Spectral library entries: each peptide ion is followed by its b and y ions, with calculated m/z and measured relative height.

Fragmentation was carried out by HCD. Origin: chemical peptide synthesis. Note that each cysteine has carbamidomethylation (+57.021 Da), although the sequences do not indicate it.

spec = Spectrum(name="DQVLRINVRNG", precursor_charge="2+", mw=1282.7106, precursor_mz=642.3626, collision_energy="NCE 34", mass_to_charge=[190.082,244.093,343.161,346.183,414.744,445.252,456.245,520.820,547.825,559.295,584.849,604.847,612.346,672.379,725.430,839.473,938.542], I=[0.04,0.36,0.12,0.03,0.02,0.02,0.02,0.04,0.16,0.06,1.00,0.06,0.06,0.11,0.02,0.07,0.04], annotation=["y2","b2","b3","y3","y7^2","y4","b4","y9^2","b9^2","y5","y10^2","b10^2","b5","y6","b6","b7","b8"])

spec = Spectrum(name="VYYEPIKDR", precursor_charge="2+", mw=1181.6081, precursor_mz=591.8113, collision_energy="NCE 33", mass_to_charge=[175.119,263.139,290.146,314.692,379.214,418.241,426.202,460.745,531.325,542.277,555.245,628.378,757.420,920.484,1083.547], I=[0.20,0.44,0.03,0.20,0.03,0.06,0.09,0.13,0.04,0.22,0.02,1.00,0.27,0.65,0.10], annotation=["y1","b2","y2","y5^2","y6^2","y3","b3","y7^2","y4","y8^2","b4","y5","y6","y7","y8"])

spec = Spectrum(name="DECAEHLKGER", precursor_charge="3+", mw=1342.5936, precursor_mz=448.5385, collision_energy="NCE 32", mass_to_charge=[175.119,245.077,245.143,301.685,304.162,361.183,370.214,405.107,434.735,470.254,489.278,550.269,602.362,614.791,739.421,868.464,939.501], I=[0.14,0.17,0.02,0.03,0.01,0.27,0.34,0.03,0.16,0.54,0.31,1.00,0.25,0.03,0.14,0.08,0.02], annotation=["y1","b2","y4^2","y5^2","y2","y3","y6^2","b3","y7^2","y8^2","y4","y9^2","y5","y10^2","y6","y7","y8"])

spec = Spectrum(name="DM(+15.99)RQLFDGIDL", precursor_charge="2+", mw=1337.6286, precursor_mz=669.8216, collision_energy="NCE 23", mass_to_charge=[132.102,247.129,263.070,360.213,404.195,417.234,419.171,461.708,490.219,532.261,546.761,604.274,660.313,679.330,792.414,807.382,922.409,979.430,1076.573,1092.514,1207.541], I=[0.06,1.00,0.03,0.05,0.01,0.06,0.03,0.05,0.27,0.11,0.58,0.90,0.35,0.13,0.02,0.39,0.22,0.35,0.02,0.80,0.11], annotation=["y1","y2","b2","y3","b6^2","y4","b3","b7^2","b8^2","y5","b9^2","b10^2","b5","y6","y7","b6","b7","b8","y9","b9","b10"])

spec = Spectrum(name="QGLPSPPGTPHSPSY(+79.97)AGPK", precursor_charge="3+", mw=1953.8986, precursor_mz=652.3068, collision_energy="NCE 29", mass_to_charge=[186.087,244.166,299.171,301.187,372.224,560.745,639.779,688.306,736.832,780.348,799.339,828.875,885.417,886.371,913.927,1023.430,1120.482,1278.551,1375.604], I=[0.21,0.02,0.56,0.02,0.02,0.06,0.02,0.14,1.00,0.14,0.11,0.54,0.03,0.15,0.02,0.02,0.10,0.01,0.02], annotation=["b2","y2","b3","y3","y4","y10^2","y12^2","y13^2","y14^2","y15^2","y7","y16^2","y17^2","y8","y18^2","y9","y10","y12","y13"])